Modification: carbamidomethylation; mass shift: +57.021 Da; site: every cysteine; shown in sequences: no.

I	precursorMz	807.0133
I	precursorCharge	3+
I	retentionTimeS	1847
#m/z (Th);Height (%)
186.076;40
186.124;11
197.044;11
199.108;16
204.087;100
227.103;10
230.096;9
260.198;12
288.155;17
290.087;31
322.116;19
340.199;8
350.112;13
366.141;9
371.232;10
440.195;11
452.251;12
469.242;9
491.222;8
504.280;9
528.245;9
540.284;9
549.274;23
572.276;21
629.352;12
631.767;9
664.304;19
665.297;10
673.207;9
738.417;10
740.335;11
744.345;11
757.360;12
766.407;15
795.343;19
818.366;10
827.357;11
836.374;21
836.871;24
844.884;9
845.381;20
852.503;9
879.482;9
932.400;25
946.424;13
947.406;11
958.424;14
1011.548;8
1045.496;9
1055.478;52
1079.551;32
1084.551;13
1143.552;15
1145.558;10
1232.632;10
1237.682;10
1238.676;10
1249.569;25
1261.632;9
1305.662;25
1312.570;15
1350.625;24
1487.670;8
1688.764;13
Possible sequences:
* SN[+730.2644]HTGFLHMDCEIK (prob. 90%)
PTMs: an N-glycan of composition HexNAc2Hex2 on N2 | Calculated mass: 2418.0091 Da | Intensity explained: 41% | Bonds covered: 9 of 13 | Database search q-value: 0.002 | From protein: Inactive rhomboid protein 2 (RHBDF2, Q6PJF5) | Taxon: Homo sapiens | Observed mass: 2418.018 Da | Residues whose order the peaks leave open: S1-N2, G5-F6, C11-E12, I13-K14
Interpreted peaks: 204.087 is oxonium HexNAc, 186.076 is oxonium HexNAc-H2O, 1249.569 is y10, 932.400 is y7, 1350.625 is y11, 549.274 is y4, 664.304 is y5, 322.116 is b3-NH3, 795.343 is y6, 1688.764 is Y0, 946.424 is Y1++, 260.198 is y2, 757.360 is b7, 740.335 is b7-NH3, 440.195 is b4, 744.345 is y12++, 371.232 is y3-H2O, 844.884 is Y0++, 366.141 is oxonium HexHexNAc, 1045.496 is y8, 1487.670 is y12

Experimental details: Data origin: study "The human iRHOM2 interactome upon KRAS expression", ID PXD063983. The specimen is from Homo sapiens. enzyme=trypsin. Spectra were acquired by HCD fragmentation; the instrument was Q Exactive.